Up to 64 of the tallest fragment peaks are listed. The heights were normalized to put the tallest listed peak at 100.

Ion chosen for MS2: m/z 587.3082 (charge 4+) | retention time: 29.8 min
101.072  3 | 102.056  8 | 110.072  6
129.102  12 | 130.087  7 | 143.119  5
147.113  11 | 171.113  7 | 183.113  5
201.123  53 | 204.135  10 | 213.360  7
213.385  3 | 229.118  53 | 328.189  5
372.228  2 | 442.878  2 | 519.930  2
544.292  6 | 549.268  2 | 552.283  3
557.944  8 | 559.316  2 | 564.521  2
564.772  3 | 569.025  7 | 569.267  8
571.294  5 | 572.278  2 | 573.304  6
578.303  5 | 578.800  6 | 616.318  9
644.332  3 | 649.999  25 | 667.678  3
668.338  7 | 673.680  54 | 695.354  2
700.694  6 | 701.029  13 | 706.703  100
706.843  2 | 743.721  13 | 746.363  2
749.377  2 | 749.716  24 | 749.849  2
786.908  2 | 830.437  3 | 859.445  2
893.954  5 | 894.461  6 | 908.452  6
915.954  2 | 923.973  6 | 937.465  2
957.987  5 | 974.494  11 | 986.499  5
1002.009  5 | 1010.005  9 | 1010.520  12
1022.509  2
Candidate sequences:
1) VEVATEETVRAQRTSTQQQGK, 0.90
Calculated monoisotopic mass: 2345.1935 Da; Precursor mass error: +4.3 ppm; Cleavages seen: 8 of 20; Measured neutral mass: 2345.204 Da; Order not shown by the fragments: E7-Q19
Fragment ions:
  706.70 y19+++
  673.68 y18+++
  201.12 a2
  229.12 b2
  650.00 y17+++
  749.72 y20+++
  129.10 y1-H2O
  147.11 y1
  974.49 y17++
  204.14 y2
  616.32 y16+++
  102.06 E immonium
  130.09 y1-NH3
  171.11 int VA
  923.97 y16++
  573.30 y15+++
  328.19 b3
  143.12 int VA-CO
  101.07 Q immonium
  859.45 y15++

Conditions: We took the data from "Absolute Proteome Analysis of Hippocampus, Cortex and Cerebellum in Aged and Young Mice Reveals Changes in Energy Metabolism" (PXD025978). organism=Mus musculus. The sample: strain: C57BL/10J; extract: SDS lysate, MED FASP LysC and trypsin digest. The proteins underwent trypsin digestion. The measurements used Q Exactive HF as the mass spectrometer and HCD for fragmentation.